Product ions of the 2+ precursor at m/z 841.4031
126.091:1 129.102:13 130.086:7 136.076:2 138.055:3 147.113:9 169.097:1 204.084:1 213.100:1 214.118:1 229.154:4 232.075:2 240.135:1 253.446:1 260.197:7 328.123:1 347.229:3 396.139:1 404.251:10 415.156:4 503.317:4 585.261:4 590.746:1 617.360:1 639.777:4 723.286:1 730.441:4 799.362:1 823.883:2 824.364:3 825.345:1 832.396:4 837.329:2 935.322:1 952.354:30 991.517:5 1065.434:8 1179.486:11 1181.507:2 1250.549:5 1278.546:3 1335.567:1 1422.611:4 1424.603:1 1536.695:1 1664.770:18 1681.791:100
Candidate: RENC(cam)YNDINVGSLK - 0.99
Formula: C69H112N22O25S
Theoretical neutral mass: 1680.7890 Da
Precursor mass error: +1.6 ppm
Share of listed intensity explained: 79%
Bond coverage: 9 of 13
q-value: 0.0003
Source protein: Coronin (NEMVEDRAFT_v1g157985, A7RFP3)
Residues: 19-32
Observed mass: 1680.792 Da
Order not fixed by the main ion series: R1-Y5
Peak identities: 129.102 = y1-H2O | 130.086 = y1-NH3 | 136.076 = immonium Y | 147.113 = y1 | 260.197 = y2 | 347.229 = y3 | 404.251 = y4 | 503.317 = y5 | 617.360 = y6 | 639.777 = b10(2+) | 723.286 = b5 | 730.441 = y7 | 832.396 = precursor-H2O(2+) | 837.329 = b6 | 935.322 = b7-NH3 | 952.354 = b7 | 1065.434 = b8 | 1179.486 = b9 | 1250.549 = a10 | 1278.546 = b10 | 1335.567 = b11 | 1422.611 = b12 | 1681.791 = precursor

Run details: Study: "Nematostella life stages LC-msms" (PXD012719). Species of origin: Nematostella vectensis. Proteins were subjected to digestion with trypsin. The mass spectrometer was Q Exactive. Peaks come from MaxQuant's processed lists, in which most multiply charged fragments are given as 1+.